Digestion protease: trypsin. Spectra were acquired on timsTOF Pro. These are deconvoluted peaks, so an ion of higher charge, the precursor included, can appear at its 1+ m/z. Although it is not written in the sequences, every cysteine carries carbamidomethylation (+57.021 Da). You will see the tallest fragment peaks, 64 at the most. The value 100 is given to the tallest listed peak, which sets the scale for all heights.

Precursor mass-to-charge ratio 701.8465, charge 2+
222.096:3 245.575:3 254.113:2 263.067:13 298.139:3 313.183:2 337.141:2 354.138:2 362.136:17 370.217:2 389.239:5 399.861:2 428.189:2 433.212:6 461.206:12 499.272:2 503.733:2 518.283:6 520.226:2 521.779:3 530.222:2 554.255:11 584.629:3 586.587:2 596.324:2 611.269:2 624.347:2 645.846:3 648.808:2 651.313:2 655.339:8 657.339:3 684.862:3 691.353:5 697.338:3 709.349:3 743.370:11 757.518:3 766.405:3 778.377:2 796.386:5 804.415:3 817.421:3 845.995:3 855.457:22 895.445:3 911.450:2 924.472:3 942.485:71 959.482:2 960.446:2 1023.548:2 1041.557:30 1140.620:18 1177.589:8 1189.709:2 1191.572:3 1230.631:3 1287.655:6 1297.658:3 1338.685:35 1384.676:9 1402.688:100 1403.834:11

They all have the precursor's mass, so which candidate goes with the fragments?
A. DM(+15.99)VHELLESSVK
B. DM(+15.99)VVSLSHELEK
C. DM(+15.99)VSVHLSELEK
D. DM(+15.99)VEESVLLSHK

B: DM(+15.99)VVSLSHELEK. The matched b and y ions number 5 for A, 11 for B, 8 for C and 5 for D.

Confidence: 99%
Matched peaks:
  1402.688 prec
  942.485 y8
  1041.557 y9
  855.457 y7
  1140.620 y10
  362.136 b3
  263.067 b2
  461.206 b4
  655.339 y5
  518.283 y4
  433.212 a4
  1287.655 y11
  389.239 y3
  298.139 b3-CH4SO
  924.472 y8-H2O
  1023.548 y9-H2O
  354.138 SHE internal
  530.222 b5-H2O